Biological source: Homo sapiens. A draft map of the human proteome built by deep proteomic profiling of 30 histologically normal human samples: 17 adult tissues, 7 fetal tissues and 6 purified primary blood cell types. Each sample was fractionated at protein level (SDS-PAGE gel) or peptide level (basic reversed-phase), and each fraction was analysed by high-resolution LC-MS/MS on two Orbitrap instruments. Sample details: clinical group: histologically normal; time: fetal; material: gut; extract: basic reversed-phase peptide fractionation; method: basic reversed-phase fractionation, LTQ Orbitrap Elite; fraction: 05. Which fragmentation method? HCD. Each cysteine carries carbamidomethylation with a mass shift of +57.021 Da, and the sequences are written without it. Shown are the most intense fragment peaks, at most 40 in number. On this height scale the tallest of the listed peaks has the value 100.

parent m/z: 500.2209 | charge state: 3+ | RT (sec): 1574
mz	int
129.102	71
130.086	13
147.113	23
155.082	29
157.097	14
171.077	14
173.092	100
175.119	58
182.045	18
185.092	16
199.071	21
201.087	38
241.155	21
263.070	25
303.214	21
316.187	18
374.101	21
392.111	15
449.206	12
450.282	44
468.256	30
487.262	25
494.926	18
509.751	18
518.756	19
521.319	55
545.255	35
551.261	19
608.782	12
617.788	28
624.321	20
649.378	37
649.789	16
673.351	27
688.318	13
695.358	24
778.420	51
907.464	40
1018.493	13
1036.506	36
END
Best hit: AEDM(+15.99)EEEQAFKR (secure)
Modifications: oxidation on M4; Calculated monoisotopic mass: 1497.6406 Da; Matched intensity: 56%; Backbone bonds with an ion: 9 of 11; Residues whose order the peaks leave open: A1-E2, D3-M4
Annotation: a2+ (173.09), y1+ (175.12), b2+ (201.09), int(DM(+15.99)) (263.07), y2+ (303.21), int(EDM(+15.99)-H2O) (374.10), int(EDM(+15.99)) (392.11), y3+ (450.28), y8-H2O++ (509.75), y8++ (518.76), y4+ (521.32), y10-CH4SO++ (617.79), y5+ (649.38), y10++ (649.79), y6+ (778.42), y7+ (907.46), y8-H2O+ (1018.49), y8+ (1036.51)